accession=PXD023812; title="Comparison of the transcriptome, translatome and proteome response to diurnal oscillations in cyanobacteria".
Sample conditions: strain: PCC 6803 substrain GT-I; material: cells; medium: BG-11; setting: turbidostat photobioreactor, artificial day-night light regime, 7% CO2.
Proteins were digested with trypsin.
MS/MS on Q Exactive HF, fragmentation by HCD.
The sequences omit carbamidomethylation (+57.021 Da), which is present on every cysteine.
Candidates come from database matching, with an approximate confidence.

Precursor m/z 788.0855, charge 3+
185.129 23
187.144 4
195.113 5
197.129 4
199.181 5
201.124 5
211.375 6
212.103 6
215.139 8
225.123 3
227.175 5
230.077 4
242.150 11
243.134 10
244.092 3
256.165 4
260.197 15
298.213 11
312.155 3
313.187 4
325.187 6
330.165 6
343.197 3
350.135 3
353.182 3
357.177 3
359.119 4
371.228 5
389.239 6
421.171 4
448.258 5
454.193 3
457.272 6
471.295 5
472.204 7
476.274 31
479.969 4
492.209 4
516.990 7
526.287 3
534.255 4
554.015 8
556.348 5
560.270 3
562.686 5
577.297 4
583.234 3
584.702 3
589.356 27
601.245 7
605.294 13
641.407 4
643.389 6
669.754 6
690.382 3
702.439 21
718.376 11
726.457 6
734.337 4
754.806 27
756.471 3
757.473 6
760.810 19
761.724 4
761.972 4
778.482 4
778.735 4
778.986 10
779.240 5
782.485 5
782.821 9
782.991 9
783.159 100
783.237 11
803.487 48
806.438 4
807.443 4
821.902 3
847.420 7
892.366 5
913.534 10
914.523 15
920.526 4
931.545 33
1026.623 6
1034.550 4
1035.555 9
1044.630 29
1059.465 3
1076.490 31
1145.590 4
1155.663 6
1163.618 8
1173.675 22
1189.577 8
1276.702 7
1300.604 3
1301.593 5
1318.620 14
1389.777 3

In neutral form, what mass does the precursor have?
With 1.00728 as the proton mass, (m/z − 1.00728) × 3 = 2361.235 Da.

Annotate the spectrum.
y2 at 260.197, y3 at 389.239, y4 at 476.274, y5 at 589.356, y6 at 702.439, y7 at 803.487, y8 at 931.545, y9 at 1044.630, y10 at 1173.675, b2 at 185.129, b3 at 256.165, b4 at 313.187, b6 at 605.294, b7 at 718.376, b8 at 847.420, b10 at 1076.490, b11 at 1189.577, b12 at 1318.620, y3-18 at 371.228, y8-18 at 913.534, y8-17 at 914.523, y8-18^2 at 457.272, y9-18 at 1026.623, y10-18 at 1155.663, b10-17 at 1059.465, b12-18 at 1300.604, b12-17 at 1301.593, a6 at 577.297, a7 at 690.382, int(TL-28) at 187.144, int(TL-18) at 197.129, int(LL-28) at 199.181, int(LS) at 201.124, int(TL) at 215.139, int(EL-18) at 225.123, int(LL) at 227.175, int(ND) at 230.077, int(LQ) at 242.150, int(EL) at 243.134, int(EN) at 244.092, int(LSE-18) at 312.155, int(LQT-18) at 325.187, int(LSE) at 330.165, int(LQT) at 343.197, int(GYE) at 350.135, int(LEN) at 357.177, int(END) at 359.119, int(AGYE) at 421.171, int(LEND) at 472.204

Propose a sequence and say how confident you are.
LAAGYELENDLELQTLLSELK [99%]